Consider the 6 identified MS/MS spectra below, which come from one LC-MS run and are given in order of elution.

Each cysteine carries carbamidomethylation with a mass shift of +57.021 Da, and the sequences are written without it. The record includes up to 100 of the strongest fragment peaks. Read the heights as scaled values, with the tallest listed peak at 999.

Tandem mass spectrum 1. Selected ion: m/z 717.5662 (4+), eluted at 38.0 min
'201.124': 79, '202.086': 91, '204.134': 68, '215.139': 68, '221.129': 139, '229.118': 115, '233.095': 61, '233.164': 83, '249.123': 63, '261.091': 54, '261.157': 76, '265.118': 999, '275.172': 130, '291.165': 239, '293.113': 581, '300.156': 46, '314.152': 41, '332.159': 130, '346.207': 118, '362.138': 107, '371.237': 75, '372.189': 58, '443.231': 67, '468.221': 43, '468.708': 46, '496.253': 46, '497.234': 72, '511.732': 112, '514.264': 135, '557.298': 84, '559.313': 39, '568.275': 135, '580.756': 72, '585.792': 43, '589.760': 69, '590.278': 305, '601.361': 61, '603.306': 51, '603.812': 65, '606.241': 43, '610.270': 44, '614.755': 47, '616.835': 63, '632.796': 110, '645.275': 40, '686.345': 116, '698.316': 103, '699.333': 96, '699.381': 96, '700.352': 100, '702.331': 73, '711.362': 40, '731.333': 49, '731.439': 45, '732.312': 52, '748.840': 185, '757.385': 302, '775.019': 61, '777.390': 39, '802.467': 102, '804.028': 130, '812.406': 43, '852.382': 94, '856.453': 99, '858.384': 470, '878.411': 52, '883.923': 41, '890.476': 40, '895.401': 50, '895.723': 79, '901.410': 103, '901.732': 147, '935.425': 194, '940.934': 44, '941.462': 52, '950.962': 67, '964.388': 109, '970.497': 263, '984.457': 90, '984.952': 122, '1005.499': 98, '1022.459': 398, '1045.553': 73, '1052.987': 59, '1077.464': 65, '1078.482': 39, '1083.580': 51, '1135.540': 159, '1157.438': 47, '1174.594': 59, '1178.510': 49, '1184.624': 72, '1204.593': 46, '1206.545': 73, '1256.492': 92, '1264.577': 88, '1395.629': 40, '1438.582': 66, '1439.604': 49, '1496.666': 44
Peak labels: 204.13: y2+ +GK; 291.17: y3+ +S; 590.28: y6+ +PSD; 878.41: y8+ +CK; 935.43: y9+ +G; 468.22: y9++; 1022.46: y10+ +S; 511.73: y10++; 1135.54: y11+ +I; 568.28: y11++; 1264.58: y12+ +E; 632.80: y12++; 1395.63: y13+ +M; 698.32: y13++; 1496.67: y14+ +T; 748.84: y14++; 940.93: y18++; 984.46: y19++ +S; 1052.99: y20++ +H; 702.33: y20+++; 731.33: y21+++ +S; 775.02: y22+++ +M; 804.03: y23+++ +S; 858.38: y24+++ +Y; 293.11: b2+ +YE; 1256.49: b11+; 1178.51: b21-NH3++; 265.12: a2+; 201.12: IS internal; 215.14: IT internal; 233.10: TM internal; 261.09: ME internal; 362.14: TME internal; 984.95: y19++ iso1
Candidate sequences:
1. YEYSMSHSDGVITMEISGCKPSDSGK at M+2 [secure]
Observed mass: 2866.236 Da (M+2 peak)

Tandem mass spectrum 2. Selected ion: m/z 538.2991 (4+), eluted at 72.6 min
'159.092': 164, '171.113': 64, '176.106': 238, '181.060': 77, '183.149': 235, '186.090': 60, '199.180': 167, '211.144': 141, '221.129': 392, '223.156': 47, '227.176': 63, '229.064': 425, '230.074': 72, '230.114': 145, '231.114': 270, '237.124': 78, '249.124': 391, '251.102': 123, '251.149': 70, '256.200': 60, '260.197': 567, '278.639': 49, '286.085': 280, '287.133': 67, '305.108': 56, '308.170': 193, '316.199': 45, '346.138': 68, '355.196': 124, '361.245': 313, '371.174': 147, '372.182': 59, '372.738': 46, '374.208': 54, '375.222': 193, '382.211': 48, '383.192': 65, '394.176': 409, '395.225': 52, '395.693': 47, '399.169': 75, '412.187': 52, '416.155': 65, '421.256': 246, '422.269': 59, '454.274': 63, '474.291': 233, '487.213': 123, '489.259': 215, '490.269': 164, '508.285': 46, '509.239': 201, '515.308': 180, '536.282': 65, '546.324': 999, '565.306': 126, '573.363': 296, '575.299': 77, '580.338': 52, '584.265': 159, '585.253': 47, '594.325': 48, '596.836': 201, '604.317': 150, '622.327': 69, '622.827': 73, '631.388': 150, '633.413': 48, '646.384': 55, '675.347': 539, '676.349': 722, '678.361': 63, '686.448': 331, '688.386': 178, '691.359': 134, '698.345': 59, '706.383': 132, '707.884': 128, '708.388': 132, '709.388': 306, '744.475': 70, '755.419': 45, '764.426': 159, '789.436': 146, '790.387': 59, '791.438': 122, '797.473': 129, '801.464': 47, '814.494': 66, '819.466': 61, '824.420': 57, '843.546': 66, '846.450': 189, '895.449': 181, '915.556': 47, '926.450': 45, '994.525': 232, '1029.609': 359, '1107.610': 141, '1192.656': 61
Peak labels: 260.20: y2+ +LK; 361.25: y3+ +T; 546.32: y5+ +GQ; 709.39: y6+ +Y; 355.20: y6++; 824.42: y7+ +D; 895.45: y8+ +A; 994.53: y9+ +V; 1107.61: y10+ +L; 622.83: y11++ +H; 707.88: y13++ +GI; 764.43: y14++ +L; 249.12: b2+ +FT; 412.19: b3+ +Y; 509.24: b4+ +P; 622.33: b5+ +L; 489.26: y9-NH3++; 755.42: y14-H2O++; 231.11: b2-H2O+; 394.18: b3-H2O+; 604.32: b5-H2O+; 221.13: a2+; 594.33: a5+; 287.13: GQT internal; 308.17: GIH internal; 374.21: YPL internal; 421.26: LGIH internal; 708.39: y13++ iso1
Candidate sequences:
1. FTYPLLGIHLVADYGQTLK at M+1 [secure]
Observed mass: 2149.167 Da (M+1 peak)

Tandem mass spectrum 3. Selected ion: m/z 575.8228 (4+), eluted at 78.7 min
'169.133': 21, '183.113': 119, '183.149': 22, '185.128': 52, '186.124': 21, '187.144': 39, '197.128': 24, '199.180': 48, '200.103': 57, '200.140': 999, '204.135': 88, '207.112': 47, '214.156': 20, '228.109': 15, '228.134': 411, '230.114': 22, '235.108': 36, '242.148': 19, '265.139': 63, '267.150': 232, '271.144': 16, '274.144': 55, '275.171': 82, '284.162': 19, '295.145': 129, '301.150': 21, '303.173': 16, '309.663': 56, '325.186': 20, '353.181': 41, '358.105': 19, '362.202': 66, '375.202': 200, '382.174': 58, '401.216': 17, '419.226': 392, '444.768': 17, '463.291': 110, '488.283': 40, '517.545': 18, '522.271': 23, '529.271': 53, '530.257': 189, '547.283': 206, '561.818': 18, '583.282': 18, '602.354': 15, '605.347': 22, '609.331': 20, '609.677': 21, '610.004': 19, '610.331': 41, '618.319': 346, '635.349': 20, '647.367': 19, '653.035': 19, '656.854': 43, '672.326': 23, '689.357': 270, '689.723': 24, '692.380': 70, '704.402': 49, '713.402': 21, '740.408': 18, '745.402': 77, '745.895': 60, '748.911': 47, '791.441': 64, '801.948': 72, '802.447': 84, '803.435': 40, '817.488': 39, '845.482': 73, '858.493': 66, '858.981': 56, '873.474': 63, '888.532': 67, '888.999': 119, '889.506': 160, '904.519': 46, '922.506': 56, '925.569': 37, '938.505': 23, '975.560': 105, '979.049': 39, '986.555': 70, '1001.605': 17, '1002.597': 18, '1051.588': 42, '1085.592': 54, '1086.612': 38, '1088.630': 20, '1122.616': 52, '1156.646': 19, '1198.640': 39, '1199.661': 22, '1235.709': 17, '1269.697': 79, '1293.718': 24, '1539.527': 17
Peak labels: 204.14: y2+ +GK; 275.17: y3+ +A; 362.20: y4+ +S; 419.23: y5+ +G; 547.28: y6+ +Q; 274.14: y6++; 618.32: y7+ +A; 309.66: y7++; 689.36: y8+ +A; 802.45: y9+ +L; 873.47: y10+ +A; 986.56: y11+ +L; 1156.65: y13+ +AV; 1293.72: y14+ +H; 647.37: y14++; 845.48: y18++; 889.00: y19++ +S; 228.13: b2+ +NI; 375.20: b3+ +F; 522.27: b4+ +F; 656.85: b12++; 713.40: b13++ +L; 748.91: b14++ +A; 186.12: y2-H2O+; 401.22: y5-H2O+; 529.27: y6-H2O+; 530.26: y6-NH3+; 265.14: y6-H2O++; 301.15: y7-NH3++; 672.33: y8-NH3+; 704.40: b13-H2O++; 740.41: b14-NH3++; 200.14: a2+; 169.13: PV-CO internal; 185.13: LA internal; 197.13: PV internal; 200.10: AQ internal; 207.11: FS-CO internal; 235.11: FS internal; 267.15: FF-CO internal; 284.16: SPV internal; 295.15: FF internal; 382.17: FFS internal; 889.51: y19++ iso1
Candidate sequences:
1. NIFFSPVSIHAVLALAAQGSAGK at M+2 [secure]
Observed mass: 2299.262 Da (M+2 peak)

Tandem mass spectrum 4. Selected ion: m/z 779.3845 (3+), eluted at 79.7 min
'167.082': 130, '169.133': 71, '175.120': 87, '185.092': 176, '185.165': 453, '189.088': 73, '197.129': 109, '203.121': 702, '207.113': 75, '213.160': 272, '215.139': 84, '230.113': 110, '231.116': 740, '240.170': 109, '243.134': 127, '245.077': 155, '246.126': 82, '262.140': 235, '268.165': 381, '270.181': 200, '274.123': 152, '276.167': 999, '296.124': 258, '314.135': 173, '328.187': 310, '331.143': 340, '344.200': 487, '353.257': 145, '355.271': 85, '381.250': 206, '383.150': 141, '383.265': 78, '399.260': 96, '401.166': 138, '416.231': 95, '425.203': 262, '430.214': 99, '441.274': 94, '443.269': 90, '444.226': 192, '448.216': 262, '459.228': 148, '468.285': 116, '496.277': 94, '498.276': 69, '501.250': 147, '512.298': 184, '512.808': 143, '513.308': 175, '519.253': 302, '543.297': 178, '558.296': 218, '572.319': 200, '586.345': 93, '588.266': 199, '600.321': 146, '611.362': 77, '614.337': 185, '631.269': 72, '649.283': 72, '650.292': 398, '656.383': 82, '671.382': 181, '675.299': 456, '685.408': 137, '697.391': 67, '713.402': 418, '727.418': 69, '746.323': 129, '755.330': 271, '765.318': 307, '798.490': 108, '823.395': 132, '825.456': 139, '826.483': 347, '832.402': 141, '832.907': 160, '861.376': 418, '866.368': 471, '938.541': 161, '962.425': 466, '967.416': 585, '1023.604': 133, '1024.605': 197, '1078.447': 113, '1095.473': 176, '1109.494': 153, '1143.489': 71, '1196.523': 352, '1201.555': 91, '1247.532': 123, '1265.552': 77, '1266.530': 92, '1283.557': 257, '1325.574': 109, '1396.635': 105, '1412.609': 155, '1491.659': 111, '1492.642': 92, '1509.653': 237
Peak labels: 262.14: y2+ +DK; 425.20: y3+ +Y; 588.27: y4+ +Y; 675.30: y5+ +S; 861.38: y6+ +W; 962.43: y7+ +T; 1109.49: y8+ +F; 1196.52: y9+ +S; 1325.57: y10+ +E; 1412.61: y11+ +S; 1509.65: y12+ +P; 755.33: y12++; 213.16: b2+ +IV; 270.18: b3+ +G; 383.27: b4+ +I; 543.30: b5+ +C; 656.38: b6+ +L; 713.40: b7+ +G; 826.48: b8+ +I; 746.32: y12-H2O++; 185.17: a2+; 355.27: a4+; 685.41: a7+; 798.49: a8+; 268.17: GIP internal; 296.12: PSE-H2O internal; 314.14: PSE internal; 331.14: GIC internal; 381.25: LGIP internal; 401.17: PSES internal; 430.21: VGIC internal; 444.23: GICL internal; 649.28: PSESFT internal; 650.29: PSESFT internal iso1
Candidate sequences:
1. IVGICLGIPSESFTWSYYDK at M+1 [secure]
Observed mass: 2335.132 Da (M+1 peak)

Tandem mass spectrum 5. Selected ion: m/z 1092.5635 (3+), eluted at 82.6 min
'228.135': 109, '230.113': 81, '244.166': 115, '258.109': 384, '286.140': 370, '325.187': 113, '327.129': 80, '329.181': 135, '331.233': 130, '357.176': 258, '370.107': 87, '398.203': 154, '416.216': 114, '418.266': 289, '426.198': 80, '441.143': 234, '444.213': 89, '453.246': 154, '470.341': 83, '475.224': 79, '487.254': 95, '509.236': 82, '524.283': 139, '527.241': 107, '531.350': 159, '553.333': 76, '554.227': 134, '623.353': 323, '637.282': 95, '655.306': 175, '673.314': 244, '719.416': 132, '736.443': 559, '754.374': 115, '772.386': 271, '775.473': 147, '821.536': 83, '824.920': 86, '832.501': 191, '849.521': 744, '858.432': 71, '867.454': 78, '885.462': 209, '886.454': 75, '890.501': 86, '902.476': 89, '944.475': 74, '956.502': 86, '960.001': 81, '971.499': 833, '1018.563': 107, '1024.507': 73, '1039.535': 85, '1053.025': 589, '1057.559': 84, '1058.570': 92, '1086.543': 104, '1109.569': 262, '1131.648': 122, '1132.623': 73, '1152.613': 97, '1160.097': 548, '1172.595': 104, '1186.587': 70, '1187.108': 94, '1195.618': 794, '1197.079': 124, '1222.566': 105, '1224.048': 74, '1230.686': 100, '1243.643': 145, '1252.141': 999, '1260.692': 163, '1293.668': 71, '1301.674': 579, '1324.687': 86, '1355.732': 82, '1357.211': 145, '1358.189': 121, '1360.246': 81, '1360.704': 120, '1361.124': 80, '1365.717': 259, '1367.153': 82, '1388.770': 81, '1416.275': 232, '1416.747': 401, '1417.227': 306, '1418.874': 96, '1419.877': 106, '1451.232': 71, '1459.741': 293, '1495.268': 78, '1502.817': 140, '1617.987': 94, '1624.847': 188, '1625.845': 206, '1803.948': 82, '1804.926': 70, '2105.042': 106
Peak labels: 331.23: y3+ +LAK; 418.27: y4+ +S; 531.35: y5+ +L; 775.47: y7+ +ML; 890.50: y8+ +D; 1018.56: y9+ +Q; 1131.65: y10+ +L; 1260.69: y11+ +E; 1388.77: y12+ +K; 1502.82: y13+ +N; 1803.95: y16+ +TAE; 902.48: y16++; 960.00: y17++ +D; 1024.51: y18++ +E; 2105.04: y19+ +G; 1053.03: y19++; 1109.57: y20++ +I; 1160.10: y21++ +T; 1195.62: y22++ +A; 1252.14: y23++ +L; 1301.67: y24++ +V; 1365.72: y25++ +Q; 1459.74: y27++ +ST; 1495.27: y28++ +A; 286.14: b3+ +VGE; 357.18: b4+ +A; 444.21: b5+ +S; 673.31: b7+ +TQ; 772.39: b8+ +V; 885.46: b9+ +L; 956.50: b10+ +A; 1057.56: b11+ +T; 1243.64: y11-NH3+; 1186.59: y22-H2O++; 1187.11: y22-NH3++; 1357.21: y25-NH3++; 1451.23: y27-NH3++; 426.20: b5-H2O+; 527.24: b6-H2O+; 655.31: b7-H2O+; 754.37: b8-H2O+; 867.45: b9-H2O+; 1039.54: b11-H2O+; 1152.61: b12-H2O+; 329.18: a4+; 416.22: a5+; 1086.54: precursor-NH3+++; 228.14: QV internal; 230.11: TQ internal; 258.11: GEA internal; 1058.57: b11+ iso1
Candidate sequences:
1. VGEASTQVLATIGEDTAENKELQDMLLSLAK at M+1 [secure]
Observed mass: 3274.669 Da (M+1 peak)

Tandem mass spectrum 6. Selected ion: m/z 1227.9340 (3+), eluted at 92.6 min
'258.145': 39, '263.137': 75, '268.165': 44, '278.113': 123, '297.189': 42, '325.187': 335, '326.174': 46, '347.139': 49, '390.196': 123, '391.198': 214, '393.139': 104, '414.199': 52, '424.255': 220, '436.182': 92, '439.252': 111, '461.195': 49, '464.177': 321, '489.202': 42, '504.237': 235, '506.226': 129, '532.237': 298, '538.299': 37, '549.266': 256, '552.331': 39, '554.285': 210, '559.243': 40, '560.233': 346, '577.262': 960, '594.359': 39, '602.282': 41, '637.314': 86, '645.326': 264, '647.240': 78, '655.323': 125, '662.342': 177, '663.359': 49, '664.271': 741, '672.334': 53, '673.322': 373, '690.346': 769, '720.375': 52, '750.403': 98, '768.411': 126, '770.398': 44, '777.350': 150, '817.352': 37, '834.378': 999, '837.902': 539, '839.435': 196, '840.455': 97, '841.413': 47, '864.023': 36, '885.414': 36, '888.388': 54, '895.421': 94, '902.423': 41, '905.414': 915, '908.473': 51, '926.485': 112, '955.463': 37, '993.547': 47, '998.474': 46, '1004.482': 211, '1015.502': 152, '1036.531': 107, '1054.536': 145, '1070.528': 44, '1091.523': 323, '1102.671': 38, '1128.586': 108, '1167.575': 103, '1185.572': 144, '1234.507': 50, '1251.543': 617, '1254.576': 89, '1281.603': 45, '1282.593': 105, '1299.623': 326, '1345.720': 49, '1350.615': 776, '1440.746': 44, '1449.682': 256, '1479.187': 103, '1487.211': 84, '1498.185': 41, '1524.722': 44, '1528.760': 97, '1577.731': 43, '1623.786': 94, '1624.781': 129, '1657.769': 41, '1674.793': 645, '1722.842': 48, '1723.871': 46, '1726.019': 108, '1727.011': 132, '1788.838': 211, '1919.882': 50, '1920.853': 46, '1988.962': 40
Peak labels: 390.20: y3+ +NEK; 504.24: y4+ +N; 664.27: y5+ +C; 777.35: y6+ +L; 834.38: y7+ +G; 905.41: y8+ +A; 1004.48: y9+ +V; 1091.52: y10+ +S; 1251.54: y11+ +C; 1350.62: y12+ +V; 1449.68: y13+ +V; 1577.73: y14+ +Q; 1674.79: y15+ +P; 837.90: y15++; 1788.84: y16+ +N; 414.20: b4+; 577.26: b5+ +Y; 690.35: b6+ +I; 902.42: b8+ +PD; 1015.50: b9+ +L; 1128.59: b10+ +I; 258.15: y2-H2O+; 647.24: y5-NH3+; 817.35: y7-NH3+; 888.39: y8-NH3+; 1234.51: y11-NH3+; 1657.77: y15-NH3+; 1624.78: y29-NH3++; 560.23: b5-NH3+; 672.33: b6-H2O+; 673.32: b6-NH3+; 998.47: b9-NH3+; 549.27: a5+; 278.11: NY internal; 325.19: PQV internal; 326.17: IPD internal; 347.14: VCS internal; 391.20: NYI internal; 393.14: DNY internal; 424.26: PQVV internal; 439.25: IPDL internal; 464.18: ADNY internal; 506.23: DNYI internal; 554.29: PDLID internal
Candidate sequences:
1. IADNYIPDLIDTLASQM(ox)NPQVVCSVAGLCNNEK at M+3 [probable]
Observed mass: 3680.780 Da (M+3 peak)

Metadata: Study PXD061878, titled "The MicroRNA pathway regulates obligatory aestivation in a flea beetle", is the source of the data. The origin of the sample is Psylliodes chrysocephalus. Enzyme: trypsin. Spectra from Q Exactive, fragmentation method HCD.